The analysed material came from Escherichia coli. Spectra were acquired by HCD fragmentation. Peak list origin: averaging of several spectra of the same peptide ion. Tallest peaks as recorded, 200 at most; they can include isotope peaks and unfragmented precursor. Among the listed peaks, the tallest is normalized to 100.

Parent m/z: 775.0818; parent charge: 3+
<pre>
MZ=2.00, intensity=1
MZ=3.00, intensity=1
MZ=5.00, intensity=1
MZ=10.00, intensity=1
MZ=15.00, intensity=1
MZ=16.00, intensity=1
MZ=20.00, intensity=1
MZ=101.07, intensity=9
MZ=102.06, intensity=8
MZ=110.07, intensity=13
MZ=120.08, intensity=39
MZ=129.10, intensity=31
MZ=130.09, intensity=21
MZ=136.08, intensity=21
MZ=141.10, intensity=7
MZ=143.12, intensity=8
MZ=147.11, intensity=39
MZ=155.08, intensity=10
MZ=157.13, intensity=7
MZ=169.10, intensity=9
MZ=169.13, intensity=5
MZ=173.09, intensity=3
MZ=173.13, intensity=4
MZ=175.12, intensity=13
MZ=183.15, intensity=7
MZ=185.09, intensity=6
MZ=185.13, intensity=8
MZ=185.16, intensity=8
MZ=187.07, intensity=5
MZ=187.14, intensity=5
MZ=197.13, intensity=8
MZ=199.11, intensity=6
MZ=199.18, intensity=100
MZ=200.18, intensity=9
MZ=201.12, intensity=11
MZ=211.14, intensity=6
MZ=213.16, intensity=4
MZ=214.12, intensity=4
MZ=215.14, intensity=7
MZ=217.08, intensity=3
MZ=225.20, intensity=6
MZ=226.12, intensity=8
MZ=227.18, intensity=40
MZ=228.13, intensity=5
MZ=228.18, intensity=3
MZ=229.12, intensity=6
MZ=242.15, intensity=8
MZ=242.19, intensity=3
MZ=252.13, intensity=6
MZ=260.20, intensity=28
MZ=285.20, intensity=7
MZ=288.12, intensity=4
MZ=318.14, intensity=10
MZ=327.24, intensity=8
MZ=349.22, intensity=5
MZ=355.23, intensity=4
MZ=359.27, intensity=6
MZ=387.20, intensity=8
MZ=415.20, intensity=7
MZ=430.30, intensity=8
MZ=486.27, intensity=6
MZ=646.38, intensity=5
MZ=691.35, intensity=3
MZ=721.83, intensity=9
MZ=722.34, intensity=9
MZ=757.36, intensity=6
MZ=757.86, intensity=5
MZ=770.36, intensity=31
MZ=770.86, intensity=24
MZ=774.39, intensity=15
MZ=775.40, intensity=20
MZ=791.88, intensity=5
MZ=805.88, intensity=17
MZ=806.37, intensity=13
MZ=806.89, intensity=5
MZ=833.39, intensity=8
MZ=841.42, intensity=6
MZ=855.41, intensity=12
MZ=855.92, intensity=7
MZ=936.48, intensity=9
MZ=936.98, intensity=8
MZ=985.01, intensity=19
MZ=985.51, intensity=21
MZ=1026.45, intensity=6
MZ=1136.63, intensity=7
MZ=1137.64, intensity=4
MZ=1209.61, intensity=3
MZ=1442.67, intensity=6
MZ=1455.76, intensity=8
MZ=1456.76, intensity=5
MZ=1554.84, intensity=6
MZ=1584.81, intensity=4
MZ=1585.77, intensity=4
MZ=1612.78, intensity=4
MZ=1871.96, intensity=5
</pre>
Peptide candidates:
- LIGAPPGYVGFDQGGLLTDAVIK plus a sodium ion in place of a proton (+21.982 Da), site not determined, 99%
From protein: ATP-dependent Clp protease ATP-binding subunit ClpA (clpA, P0ABH9); Residues: 533-555
Identified fragments: 101.07: Imm-Q; 120.08: Imm-F; 129.10: y1-H2O; 130.09: y1-NH3; 136.08: Imm-Y; 141.10: int AP-CO; 147.11: y1; 155.08: int PG; 169.10: int AP; 185.16: int VI-CO; 187.07: int DA; 187.14: int LT-CO; 197.13: int LT-H2O; 199.18: a2; 200.18: a2 13C; 213.16: int VI; 215.14: int LT; 217.08: int TD; 226.12: int GAP; 227.18: b2; 228.13: int GGL; 228.18: b2 13C; 242.15: int IGA; 242.19: y2-H2O; 252.13: int PPG; 260.20: y2; 288.12: int TDA; 318.14: int PGY; 327.24: a4; 355.23: b4; 359.27: y3; 415.20: int PPGY; 430.30: y4; 646.38: y6; 691.35: y13-NH3++; 936.48: y18++; 936.98: y18++ 13C; 985.01: y19++; 985.51: y19++ 13C; 1209.61: b12; 1455.76: y14; 1456.76: y14 13C; 1554.84: y15; 1871.96: y18